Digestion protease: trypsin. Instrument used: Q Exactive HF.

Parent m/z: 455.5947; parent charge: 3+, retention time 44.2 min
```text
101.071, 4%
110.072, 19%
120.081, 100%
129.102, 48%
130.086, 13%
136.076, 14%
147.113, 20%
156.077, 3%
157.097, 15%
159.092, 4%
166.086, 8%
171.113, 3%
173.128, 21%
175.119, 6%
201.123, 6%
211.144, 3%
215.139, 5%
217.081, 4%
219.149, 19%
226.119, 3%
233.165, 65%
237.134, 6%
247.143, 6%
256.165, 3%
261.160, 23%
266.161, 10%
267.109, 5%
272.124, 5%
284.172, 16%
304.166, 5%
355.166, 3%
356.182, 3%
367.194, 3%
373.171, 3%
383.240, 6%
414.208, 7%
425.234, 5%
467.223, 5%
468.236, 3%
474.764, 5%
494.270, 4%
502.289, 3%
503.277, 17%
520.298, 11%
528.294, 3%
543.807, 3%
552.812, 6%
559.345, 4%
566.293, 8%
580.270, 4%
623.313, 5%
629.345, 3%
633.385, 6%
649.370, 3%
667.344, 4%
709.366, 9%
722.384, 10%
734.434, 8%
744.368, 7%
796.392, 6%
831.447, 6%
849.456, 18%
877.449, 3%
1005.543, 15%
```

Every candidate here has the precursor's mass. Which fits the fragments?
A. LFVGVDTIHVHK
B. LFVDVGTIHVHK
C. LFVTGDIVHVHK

Answer: A

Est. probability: 99%
Annotated peaks: 147.113 (y1), 284.172 (y2), 383.240 (y3), 520.298 (y4), 633.385 (y5), 734.434 (y6), 849.456 (y7), 425.234 (y7^2), 474.764 (y8^2), 1005.543 (y9), 503.277 (y9^2), 552.812 (y10^2), 261.160 (b2), 129.102 (y1-18), 130.086 (y1-17), 266.161 (y2-18), 502.289 (y4-18), 831.447 (y7-18), 494.270 (y9-18^2), 543.807 (y10-18^2), 233.165 (a2), 157.097 (int(VG)), 215.139 (int(TI)), 217.081 (int(DT)), 219.149 (int(FV-28)), 237.134 (int(HV)), 247.143 (int(FV)), 256.165 (int(VGV)), 272.124 (int(GVD)), 304.166 (int(FVG)), 373.171 (int(GVDT)), 467.223 (int(DTIH)), 110.072 (imm. H), 120.081 (imm. F)